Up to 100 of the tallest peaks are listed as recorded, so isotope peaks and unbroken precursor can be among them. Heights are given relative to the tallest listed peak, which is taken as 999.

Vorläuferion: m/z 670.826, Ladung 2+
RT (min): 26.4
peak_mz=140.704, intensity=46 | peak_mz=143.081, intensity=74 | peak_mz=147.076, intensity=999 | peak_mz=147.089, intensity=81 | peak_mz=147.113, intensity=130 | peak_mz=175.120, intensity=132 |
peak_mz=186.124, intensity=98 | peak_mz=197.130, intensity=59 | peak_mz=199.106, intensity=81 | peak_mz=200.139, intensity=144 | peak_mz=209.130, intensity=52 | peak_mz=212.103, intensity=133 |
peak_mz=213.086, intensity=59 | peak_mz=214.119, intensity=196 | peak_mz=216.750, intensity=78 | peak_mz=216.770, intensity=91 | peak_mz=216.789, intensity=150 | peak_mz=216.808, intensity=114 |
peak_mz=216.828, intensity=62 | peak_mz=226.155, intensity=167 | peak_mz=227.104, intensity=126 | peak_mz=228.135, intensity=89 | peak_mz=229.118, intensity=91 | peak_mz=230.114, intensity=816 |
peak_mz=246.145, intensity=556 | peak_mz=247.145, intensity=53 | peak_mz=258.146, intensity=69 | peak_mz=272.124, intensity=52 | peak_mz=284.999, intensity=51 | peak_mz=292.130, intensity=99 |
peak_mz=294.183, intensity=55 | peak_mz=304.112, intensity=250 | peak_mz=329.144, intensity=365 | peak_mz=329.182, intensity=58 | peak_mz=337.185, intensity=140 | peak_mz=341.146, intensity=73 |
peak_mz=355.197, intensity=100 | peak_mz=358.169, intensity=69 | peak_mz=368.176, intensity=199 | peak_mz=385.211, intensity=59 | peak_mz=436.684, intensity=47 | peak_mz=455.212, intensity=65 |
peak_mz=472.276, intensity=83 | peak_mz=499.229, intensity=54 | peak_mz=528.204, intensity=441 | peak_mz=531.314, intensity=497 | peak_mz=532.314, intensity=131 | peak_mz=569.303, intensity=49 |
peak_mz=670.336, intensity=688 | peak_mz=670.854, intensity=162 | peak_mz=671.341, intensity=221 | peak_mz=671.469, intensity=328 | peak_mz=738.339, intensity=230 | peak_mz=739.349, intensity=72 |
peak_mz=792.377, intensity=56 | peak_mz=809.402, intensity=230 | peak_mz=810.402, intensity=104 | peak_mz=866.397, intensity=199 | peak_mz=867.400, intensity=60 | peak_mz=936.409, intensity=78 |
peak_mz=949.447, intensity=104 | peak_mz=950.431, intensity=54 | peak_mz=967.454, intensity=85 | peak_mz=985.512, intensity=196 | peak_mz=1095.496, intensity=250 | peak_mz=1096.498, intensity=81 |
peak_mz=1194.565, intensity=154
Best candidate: MVHC[Carbamidomethyl]PIQTQVQ (prob. 0.99)
Modified residues: carbamidomethylation on C4; Explained intensity: 35%; Bond coverage: 7 of 10; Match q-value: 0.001; Protein's organism: Bos taurus; Measured neutral mass: 1339.637 Da; Order not shown by the fragments: M1-H3, P5-I6
Peak annotations: 147.08 y1, 228.14 y2-H2O, 229.12 y2-NH3, 246.15 y2, 329.18 internal-TQV, 358.17 internal-QTQ, 368.18 b3, 499.23 internal-C[Carbamidomethyl]PIQ, 528.20 b4, 738.34 b6, 739.35 b6 iso1, 866.40 b7, 867.40 b7 iso1, 949.45 b8-H2O, 950.43 b8-NH3, 967.45 b8, 1095.50 b9, 1096.50 b9 iso1, 1194.57 b10

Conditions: Sample origin: Bos taurus. Frozen pituitary tissue was bead-homogenised and the protein extracted, then digested with the PreOmics iST kit. Label-free LC-MS/MS used an M-Class UPLC coupled to a Q Exactive HF-X in random order. Proteins were quantified with MaxQuant. Sample conditions: material: anterior pituitary; time: 21 weeks of age. Enzyme used for proteolysis: trypsin. The peptide ions were fragmented by HCD.